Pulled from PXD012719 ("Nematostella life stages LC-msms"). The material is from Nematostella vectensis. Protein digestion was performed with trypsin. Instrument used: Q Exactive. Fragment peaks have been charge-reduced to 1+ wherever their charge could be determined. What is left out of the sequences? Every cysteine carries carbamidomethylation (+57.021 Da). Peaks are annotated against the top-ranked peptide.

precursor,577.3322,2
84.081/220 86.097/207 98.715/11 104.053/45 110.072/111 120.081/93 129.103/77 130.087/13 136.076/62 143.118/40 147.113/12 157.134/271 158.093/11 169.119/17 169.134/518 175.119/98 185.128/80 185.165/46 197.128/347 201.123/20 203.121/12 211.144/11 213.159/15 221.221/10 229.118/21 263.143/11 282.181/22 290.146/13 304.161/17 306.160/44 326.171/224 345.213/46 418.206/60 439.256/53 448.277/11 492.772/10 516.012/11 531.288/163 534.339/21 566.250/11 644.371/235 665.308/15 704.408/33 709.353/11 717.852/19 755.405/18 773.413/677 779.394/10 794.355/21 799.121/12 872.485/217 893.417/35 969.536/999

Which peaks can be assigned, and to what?
175.119: y1; 304.161: y2; 418.206: y3; 531.288: y4; 644.371: y5; 773.413: y6; 872.485: y7; 969.536: y8; 185.128: b2; 282.181: b3; 158.093: y1-NH3; 755.405: y6-H2O; 157.134: a2; 169.134: int PV-CO; 197.128: int PV; 201.123: int VE-CO; 211.144: int LP; 229.118: int VE; 326.171: int PVE; 439.256: int LPVE; 86.097: immonium L/I

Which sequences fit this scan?
ALPVEILNER (99%)